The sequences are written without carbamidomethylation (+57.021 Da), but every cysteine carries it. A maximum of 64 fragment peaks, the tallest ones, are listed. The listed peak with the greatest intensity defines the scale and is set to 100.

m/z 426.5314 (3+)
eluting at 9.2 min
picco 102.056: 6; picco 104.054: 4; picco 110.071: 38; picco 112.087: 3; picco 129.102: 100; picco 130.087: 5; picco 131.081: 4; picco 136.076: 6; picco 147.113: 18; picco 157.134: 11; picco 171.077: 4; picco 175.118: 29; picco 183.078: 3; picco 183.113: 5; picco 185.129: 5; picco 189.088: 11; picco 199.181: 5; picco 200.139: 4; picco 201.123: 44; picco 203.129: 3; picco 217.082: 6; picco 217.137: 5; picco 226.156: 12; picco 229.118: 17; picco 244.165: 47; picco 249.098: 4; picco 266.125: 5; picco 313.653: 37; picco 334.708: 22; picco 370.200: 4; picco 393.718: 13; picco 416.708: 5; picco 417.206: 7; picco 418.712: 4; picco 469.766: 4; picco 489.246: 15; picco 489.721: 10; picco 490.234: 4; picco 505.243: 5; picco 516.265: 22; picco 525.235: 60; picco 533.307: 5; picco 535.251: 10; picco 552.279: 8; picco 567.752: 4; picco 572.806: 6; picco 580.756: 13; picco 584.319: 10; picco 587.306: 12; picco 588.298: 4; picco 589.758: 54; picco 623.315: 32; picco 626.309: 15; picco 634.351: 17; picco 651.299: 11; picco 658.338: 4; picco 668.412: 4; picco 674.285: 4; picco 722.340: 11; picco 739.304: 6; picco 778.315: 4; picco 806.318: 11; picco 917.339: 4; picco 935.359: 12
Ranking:
1. VEASDRDCTPK (99%)
PTMs: only the fixed ones | Elemental formula: C50H84N16O21S | Precursor error: +0.5 ppm | Bond coverage: 6 of 10 | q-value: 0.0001 | Protein match: Cadherin domain-containing protein (100118623, A0A7M7IVW8) | Species: Nasonia vitripennis | Measured neutral mass: 1276.572 Da
Fragment assignments:
  102.056 immonium E
  112.087 immonium R-NH3
  129.102 y1-H2O
  130.087 y1-NH3
  147.113 y1
  201.123 a2
  226.156 y2-H2O
  229.118 b2
  244.165 y2
  489.721 y8++
  505.243 y4
  525.235 y9++
  580.756 y10-H2O++
  589.758 y10++

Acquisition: Species of origin: Nasonia vitripennis. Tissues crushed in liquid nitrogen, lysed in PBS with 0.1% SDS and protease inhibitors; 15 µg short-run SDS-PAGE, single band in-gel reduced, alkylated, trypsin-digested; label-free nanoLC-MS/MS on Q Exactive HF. Peptides were generated by digestion with trypsin. The spectra were recorded on Q Exactive HF.